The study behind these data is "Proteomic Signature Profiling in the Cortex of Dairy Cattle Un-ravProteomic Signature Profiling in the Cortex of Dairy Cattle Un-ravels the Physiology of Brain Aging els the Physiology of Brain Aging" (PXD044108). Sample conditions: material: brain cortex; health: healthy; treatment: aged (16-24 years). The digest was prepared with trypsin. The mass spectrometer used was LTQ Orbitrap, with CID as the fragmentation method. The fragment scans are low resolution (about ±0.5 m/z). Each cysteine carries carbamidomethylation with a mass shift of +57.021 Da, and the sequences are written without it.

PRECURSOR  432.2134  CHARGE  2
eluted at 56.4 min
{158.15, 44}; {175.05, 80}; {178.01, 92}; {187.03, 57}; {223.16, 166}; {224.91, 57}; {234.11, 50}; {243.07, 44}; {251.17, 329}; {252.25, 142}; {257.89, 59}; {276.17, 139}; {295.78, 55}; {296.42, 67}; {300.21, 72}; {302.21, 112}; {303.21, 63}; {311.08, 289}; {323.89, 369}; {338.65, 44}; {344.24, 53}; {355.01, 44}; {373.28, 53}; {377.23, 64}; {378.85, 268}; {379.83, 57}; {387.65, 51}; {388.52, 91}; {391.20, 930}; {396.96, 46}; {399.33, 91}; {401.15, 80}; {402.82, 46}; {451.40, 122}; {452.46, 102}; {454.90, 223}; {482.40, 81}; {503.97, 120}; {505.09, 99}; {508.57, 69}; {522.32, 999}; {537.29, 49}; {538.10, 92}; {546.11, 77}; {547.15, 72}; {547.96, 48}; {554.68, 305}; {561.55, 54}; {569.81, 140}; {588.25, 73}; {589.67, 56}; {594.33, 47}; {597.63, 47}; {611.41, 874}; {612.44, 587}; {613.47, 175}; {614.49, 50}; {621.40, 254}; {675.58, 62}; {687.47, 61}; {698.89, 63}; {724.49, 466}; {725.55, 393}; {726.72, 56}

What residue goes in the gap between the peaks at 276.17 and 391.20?
The gap comes to 115.03. The residue that fits is aspartate (D), residue mass 115.03.

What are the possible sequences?
ELVMDEK
Estimated confidence: 90%
Runners-up: nothing close

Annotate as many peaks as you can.
243.07 b2, 276.17 y2, 373.28 y3-H2O, 391.20 y3, 522.32 y4, 588.25 b5, 621.40 y5

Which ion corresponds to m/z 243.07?
What appears at m/z 243.07 is b2, namely the first 2 residues (EL), charge 1+.